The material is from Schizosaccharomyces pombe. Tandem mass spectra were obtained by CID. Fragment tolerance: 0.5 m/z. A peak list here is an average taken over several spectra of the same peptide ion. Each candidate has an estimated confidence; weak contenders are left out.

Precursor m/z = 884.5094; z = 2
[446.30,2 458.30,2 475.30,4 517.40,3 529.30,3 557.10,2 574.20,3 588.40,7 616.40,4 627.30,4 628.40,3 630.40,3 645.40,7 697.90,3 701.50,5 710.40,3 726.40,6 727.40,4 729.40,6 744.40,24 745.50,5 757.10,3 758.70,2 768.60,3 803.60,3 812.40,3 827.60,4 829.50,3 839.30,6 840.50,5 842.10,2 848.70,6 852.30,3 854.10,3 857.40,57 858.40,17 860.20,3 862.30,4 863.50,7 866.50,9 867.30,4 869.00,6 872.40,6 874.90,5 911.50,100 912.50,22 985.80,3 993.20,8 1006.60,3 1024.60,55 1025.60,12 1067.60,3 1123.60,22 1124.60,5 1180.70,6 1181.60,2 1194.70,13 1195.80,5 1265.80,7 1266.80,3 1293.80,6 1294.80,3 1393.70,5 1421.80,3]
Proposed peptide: GFAVQAAVLPLLLQDGR, 99%
Intensity explained: 72%; Protein match: ATP-dependent RNA helicase dbp6 (dbp6, Q76PD3); Location: 149-165; Order taken from the database: G1-A6, P10-L11, D15-R17
Peak annotations: 574.20 b6, 588.40 y5, 627.30 b7-H2O, 645.40 b7, 701.50 y6, 726.40 b8-H2O, 744.40 b8, 745.50 b8 M+1, 829.50 a9, 857.40 b9, 858.40 b9 M+1, 911.50 y8, 912.50 y8 M+1, 1006.60 y9-H2O, 1024.60 y9, 1025.60 y9 M+1, 1067.60 b11, 1123.60 y10, 1124.60 y10 M+1, 1180.70 b12, 1181.60 b12 M+1, 1194.70 y11, 1195.80 y11 M+1, 1293.80 b13, 1294.80 b13 M+1, 1421.80 b14